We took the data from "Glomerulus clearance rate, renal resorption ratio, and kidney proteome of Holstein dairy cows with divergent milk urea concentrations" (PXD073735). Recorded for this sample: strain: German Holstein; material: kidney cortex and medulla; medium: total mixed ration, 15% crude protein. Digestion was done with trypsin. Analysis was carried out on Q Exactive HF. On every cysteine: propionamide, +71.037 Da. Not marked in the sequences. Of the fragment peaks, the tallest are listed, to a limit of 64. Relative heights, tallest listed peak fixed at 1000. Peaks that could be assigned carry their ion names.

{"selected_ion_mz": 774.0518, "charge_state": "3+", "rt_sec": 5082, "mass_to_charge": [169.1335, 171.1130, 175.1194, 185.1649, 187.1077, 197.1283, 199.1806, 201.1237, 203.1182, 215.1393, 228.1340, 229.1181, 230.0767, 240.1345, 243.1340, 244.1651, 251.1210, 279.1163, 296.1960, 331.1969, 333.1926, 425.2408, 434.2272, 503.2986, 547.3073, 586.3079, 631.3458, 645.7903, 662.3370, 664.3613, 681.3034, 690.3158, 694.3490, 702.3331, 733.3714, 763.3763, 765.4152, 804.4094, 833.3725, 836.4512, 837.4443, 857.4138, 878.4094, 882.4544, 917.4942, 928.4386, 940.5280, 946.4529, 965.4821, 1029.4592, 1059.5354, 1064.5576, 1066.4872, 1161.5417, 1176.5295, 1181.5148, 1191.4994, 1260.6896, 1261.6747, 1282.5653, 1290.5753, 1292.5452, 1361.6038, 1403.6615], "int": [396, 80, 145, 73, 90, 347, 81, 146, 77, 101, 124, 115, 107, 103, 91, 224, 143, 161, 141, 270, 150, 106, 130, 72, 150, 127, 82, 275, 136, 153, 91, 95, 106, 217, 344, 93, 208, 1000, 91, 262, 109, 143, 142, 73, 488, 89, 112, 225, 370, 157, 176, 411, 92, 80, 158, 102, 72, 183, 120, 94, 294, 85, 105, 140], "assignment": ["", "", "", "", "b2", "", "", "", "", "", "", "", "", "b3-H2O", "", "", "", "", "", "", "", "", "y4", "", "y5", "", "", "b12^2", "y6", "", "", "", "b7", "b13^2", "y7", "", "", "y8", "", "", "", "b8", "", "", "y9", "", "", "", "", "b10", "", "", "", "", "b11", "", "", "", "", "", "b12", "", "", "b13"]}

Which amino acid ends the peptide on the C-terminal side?
Lysine, written K.

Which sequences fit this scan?
VSAEGHLYN(deam)GFNLIAADLSAEK
Reliability: 0.95

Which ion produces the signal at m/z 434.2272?
The m/z 434.2272 peak is y4, meaning the last 4 residues (SAEK), charge 1+.

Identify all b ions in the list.
b2, b7, b8, b10, b11, b12 and b13.